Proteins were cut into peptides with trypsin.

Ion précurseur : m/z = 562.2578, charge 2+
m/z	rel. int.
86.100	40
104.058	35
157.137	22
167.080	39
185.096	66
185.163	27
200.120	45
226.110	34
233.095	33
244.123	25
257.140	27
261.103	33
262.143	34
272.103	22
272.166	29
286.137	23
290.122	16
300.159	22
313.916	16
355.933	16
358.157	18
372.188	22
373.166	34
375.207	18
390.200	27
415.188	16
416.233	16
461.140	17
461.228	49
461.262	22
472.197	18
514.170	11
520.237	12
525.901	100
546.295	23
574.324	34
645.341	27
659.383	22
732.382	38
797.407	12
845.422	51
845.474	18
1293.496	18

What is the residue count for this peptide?
Peptide length = 10 residues.

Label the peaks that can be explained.
- 845.42: y8-H2O
- 461.23: y4
- 732.38: y7
- 373.17: y3-NH3
- 574.32: y5
- 262.14: y2
- 233.10: a2
- 390.20: y3
- 372.19: y3-H2O

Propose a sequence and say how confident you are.
EMMSAIAQDK, very high

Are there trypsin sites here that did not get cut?
No missed sites.